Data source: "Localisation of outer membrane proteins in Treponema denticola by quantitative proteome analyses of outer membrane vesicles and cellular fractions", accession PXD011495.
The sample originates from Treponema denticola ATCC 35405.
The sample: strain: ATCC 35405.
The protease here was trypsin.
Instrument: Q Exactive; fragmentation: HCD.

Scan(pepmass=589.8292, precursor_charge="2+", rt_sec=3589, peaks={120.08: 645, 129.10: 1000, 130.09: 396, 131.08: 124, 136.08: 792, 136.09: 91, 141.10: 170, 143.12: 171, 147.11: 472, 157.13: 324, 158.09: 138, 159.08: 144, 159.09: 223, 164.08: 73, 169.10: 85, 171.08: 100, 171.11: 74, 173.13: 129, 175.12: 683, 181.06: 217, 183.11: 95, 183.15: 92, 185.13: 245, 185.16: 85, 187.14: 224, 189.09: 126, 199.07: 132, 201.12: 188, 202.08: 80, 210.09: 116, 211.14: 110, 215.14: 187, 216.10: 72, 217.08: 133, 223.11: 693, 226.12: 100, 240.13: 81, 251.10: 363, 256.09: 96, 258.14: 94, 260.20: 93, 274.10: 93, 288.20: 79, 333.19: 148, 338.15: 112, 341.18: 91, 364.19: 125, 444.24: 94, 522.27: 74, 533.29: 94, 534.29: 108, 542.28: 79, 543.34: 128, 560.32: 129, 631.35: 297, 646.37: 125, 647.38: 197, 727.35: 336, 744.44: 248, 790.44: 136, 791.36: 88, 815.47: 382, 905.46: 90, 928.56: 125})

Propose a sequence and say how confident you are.
SYIALATNAVR 99%

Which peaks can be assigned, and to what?
- Y immonium, 136.08
- y1-17, 158.09
- y1, 175.12
- a2, 223.11
- b2, 251.10
- b3, 364.19
- y5, 560.32
- y6, 631.35
- y7, 744.44
- y8, 815.47
- y9, 928.56